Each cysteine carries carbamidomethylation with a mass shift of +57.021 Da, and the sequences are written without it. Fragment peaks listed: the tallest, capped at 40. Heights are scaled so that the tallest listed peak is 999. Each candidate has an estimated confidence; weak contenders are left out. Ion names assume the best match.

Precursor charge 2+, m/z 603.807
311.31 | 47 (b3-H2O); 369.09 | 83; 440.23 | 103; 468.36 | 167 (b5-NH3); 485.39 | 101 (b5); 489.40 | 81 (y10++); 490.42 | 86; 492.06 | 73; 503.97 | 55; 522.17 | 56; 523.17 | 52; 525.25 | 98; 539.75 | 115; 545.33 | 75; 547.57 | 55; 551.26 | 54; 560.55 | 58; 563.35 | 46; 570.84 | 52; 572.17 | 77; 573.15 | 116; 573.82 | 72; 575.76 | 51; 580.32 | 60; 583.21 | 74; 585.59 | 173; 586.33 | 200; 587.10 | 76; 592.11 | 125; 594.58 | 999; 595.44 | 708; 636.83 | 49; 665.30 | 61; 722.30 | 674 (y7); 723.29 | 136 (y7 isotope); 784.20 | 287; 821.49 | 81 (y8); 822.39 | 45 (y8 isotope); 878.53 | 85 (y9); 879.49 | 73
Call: QTVGVGAGQM(ox)SR (very strong, 99%)
Theoretical neutral mass: 1205.5823 Da
Cleavages seen: 4 of 11
Order not fixed by the main ion series: Q1-T2, G6-R12

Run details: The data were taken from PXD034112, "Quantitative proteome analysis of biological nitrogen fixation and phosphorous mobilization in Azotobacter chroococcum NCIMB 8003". Sample details: organism: Azotobacter chroococcum; strain: NCIMB 8003; material: cells. Proteins were proteolysed with trypsin. Data were collected with CID fragmentation on Orbitrap Fusion. The fragment scans are low resolution (about ±0.5 m/z).